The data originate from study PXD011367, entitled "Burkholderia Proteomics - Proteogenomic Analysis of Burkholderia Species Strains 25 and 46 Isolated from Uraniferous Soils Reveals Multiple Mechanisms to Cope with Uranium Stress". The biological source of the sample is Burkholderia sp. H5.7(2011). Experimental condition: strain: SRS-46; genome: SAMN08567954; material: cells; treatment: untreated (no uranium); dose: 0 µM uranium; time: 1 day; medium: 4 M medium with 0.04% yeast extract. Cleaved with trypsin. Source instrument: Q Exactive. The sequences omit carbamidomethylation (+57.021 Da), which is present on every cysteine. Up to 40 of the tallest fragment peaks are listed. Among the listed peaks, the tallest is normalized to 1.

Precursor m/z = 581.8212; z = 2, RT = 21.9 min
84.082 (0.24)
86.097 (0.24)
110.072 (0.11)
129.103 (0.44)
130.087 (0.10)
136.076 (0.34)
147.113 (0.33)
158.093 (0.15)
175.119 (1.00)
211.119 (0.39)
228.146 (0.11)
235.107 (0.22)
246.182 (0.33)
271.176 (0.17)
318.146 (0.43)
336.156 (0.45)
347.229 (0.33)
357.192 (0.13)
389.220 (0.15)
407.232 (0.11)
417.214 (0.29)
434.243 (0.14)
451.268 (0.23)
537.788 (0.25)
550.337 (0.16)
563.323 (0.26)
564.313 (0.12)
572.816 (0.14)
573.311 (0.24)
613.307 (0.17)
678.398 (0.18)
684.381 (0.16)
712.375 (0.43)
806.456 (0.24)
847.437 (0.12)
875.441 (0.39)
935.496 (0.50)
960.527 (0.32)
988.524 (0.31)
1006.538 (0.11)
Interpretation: AREQQVYLR
Chance of being right: 0.99
Competing matches: nothing close
Molecular formula: C50H83N17O15 | Calculated mass: 1161.6255 Da | Error: +2.1 ppm | Bonds covered: 7 of 8 | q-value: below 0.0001 | Residues the ladder does not order: A1-R2
Peak annotations: 86.097 is imm. L/I | 136.076 is imm. Y | 158.093 is y1-17 | 175.119 is y1 | 211.119 is b2-17 | 228.146 is b2 | 271.176 is y2-17 | 357.192 is b3 | 434.243 is y3-17 | 451.268 is y3 | 537.788 is y8-17^2 | 550.337 is y4 | 572.816 is prec-18^2 | 573.311 is prec-17^2 | 613.307 is b5 | 678.398 is y5 | 684.381 is a6 | 712.375 is b6 | 806.456 is y6 | 875.441 is b7 | 935.496 is y7 | 960.527 is a8 | 988.524 is b8